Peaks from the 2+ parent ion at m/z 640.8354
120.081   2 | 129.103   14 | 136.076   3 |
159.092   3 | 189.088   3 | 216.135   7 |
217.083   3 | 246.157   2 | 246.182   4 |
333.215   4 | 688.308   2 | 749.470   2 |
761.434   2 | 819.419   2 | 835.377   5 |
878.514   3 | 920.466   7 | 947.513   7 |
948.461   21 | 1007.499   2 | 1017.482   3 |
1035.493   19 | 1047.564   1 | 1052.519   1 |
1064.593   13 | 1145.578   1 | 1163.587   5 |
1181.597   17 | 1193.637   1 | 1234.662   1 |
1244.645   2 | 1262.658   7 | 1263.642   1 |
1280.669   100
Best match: SEWERFISKV (secure)
PTMs: none; Molecular formula: C59H89N15O17; Monoisotopic mass: 1279.6561 Da; Precursor error: +0.1 ppm; Bonds covered: 9 of 9; Protein: Rab3 GTPase-activating protein catalytic subunit (RAB3GAP1, Q15042); Protein positions: 21-30; Protein's organism: Homo sapiens; Neutral mass: 1279.656 Da; Residues whose order the peaks leave open: none
Ions assigned: 120.081 is imm(F) | 159.092 is imm(W) | 189.088 is a2 | 217.083 is b2 | 246.182 is y2 | 333.215 is y3 | 688.308 is b5 | 749.470 is y6 | 835.377 is b6 | 878.514 is y7 | 920.466 is a7 | 948.461 is b7 | 1007.499 is a8 | 1017.482 is b8-H2O | 1035.493 is b8 | 1047.564 is y8-NH3 | 1064.593 is y8 | 1145.578 is b9-H2O | 1163.587 is b9 | 1193.637 is y9 | 1280.669 is p

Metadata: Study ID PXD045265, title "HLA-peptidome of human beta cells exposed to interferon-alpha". Sample origin: Homo sapiens. Immunopeptidomics of the human ECN90 beta-cell line, resting or exposed to interferon-alpha, to see how the cytokine changes the HLA class I peptide repertoire. Only interferon-alpha-treated runs are present in this subset, with biological replicates split into odd and even HPLC fractions. Experimental condition: strain: ECN90 beta-cell line; material: pancreatic beta cells; treatment: interferon-alpha; fraction: even HPLC fractions pool. The peptides under study were measured in the absence of a protease digestion step. The measurements were made on Q Exactive HF.